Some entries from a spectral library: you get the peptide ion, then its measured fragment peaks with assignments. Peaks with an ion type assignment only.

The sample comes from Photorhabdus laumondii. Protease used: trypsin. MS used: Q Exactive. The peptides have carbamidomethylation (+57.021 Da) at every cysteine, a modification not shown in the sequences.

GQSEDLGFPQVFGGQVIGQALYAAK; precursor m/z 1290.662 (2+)
- 186.088 (59) <b2+>;
- 218.150 (71) <y2+>;
- 226.119 (102) <int PQ>;
- 289.187 (123) <y3+>;
- 325.188 (107) <int PQV>;
- 332.109 (80) <int SED>;
- 445.194 (48) <int SEDL>;
- 452.251 (162) <y4+>;
- 472.259 (49) <int FPQV>;
- 499.176 (63) <b5-H2O+>;
- 517.187 (53) <b5+>;
- 565.335 (77) <y5+>;
- 612.261 (49) <b6-H2O+>;
- 613.253 (42) <b6-NH3+>;
- 630.273 (50) <b6+>;
- 636.373 (116) <y6+>;
- 669.286 (64) <b7-H2O+>;
- 687.296 (92) <b7+>;
- 806.370 (74) <a8+>;
- 816.353 (190) <b8-H2O+>;
- 817.346 (112) <b8-NH3+>;
- 821.453 (331) <y8+>;
- 834.364 (230) <b8+>;
- 873.983 (169) <y17++>;
- 934.538 (174) <y9+>;
- 947.521 (43) <y18++>;
- 948.021 (56) <y18++ 13C>;
- 1033.611 (73) <y10+>;
- 1158.547 (72) <b11+>;
- 1218.686 (69) <y12+>;
- 1275.709 (291) <y13+>;
- 1422.777 (353) <y14+>;
- 1521.841 (130) <y15+>;
- 1729.933 (63) <y17-NH3+>;
- 1746.959 (999) <y17+>
Confidence: 99%

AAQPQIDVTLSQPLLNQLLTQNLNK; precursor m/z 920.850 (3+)
- 200.140 (175) <int LN-CO>;
- 211.145 (337) <int PL>;
- 216.098 (172) <int SQ>;
- 226.119 (502) <int QP>;
- 228.135 (203) <int LN>;
- 243.110 (240) <int NQ>;
- 243.147 (144) <a3+>;
- 261.156 (455) <y2+>;
- 271.140 (500) <b3+>;
- 324.229 (165) <int PLL>;
- 339.203 (526) <int PQI>;
- 356.191 (193) <int LNQ>;
- 374.243 (139) <y3+>;
- 438.273 (174) <int PLLN>;
- 454.234 (498) <int PQID>;
- 488.285 (415) <y4+>;
- 496.254 (166) <b5+>;
- 553.300 (397) <int PQIDV>;
- 566.332 (240) <int PLLNQ>;
- 599.317 (146) <y5-NH3+>;
- 609.338 (418) <b6+>;
- 616.344 (274) <y5+>;
- 654.348 (178) <int PQIDVT>;
- 717.390 (999) <y6+>;
- 724.364 (121) <b7+>;
- 746.438 (175) <y13-NH3++>;
- 754.945 (473) <y13++>;
- 823.432 (432) <b8+>;
- 830.474 (970) <y7+>;
- 906.467 (249) <b9-H2O+>;
- 924.488 (539) <b9+>;
- 943.560 (657) <y8+>;
- 1019.558 (165) <b10-H2O+>;
- 1037.570 (213) <b10+>;
- 1054.591 (137) <y9-NH3+>;
- 1071.623 (261) <y9+>;
- 1124.599 (141) <b11+>;
- 1168.635 (148) <y10-NH3+>;
- 1185.662 (847) <y10+>;
- 1234.644 (139) <b12-H2O+>;
- 1252.657 (220) <b12+>;
- 1298.748 (416) <y11+>;
- 1491.854 (186) <y13-NH3+>;
- 1508.884 (840) <y13+>
Confidence: 99%

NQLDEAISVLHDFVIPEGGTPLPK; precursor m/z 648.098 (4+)
- 185.165 (467) <int VL-CO>;
- 199.108 (198) <int TP>;
- 201.124 (65) <int IS>;
- 213.160 (431) <int VL>;
- 226.083 (140) <b2-NH3+>;
- 226.155 (69) <y2-H2O+>;
- 227.103 (229) <int PE>;
- 229.118 (60) <int LD>;
- 243.109 (496) <b2+>;
- 244.166 (462) <y2+>;
- 284.125 (78) <int PEG>;
- 356.193 (187) <b3+>;
- 439.243 (86) <y9-H2O++>;
- 442.193 (71) <int PEGGT>;
- 448.249 (999) <y9++>;
- 454.303 (189) <y4+>;
- 471.221 (69) <b4+>;
- 668.331 (109) <b12++>;
- 669.394 (552) <y7+>;
- 671.307 (76) <b6+>;
- 741.869 (85) <b13++>;
- 780.421 (64) <y8-H2O+>;
- 798.433 (400) <y8+>;
- 877.484 (71) <y9-H2O+>;
- 895.490 (810) <y9+>;
- 1482.731 (70) <b13+>;
- 1581.786 (86) <b14+>
Confidence: 99%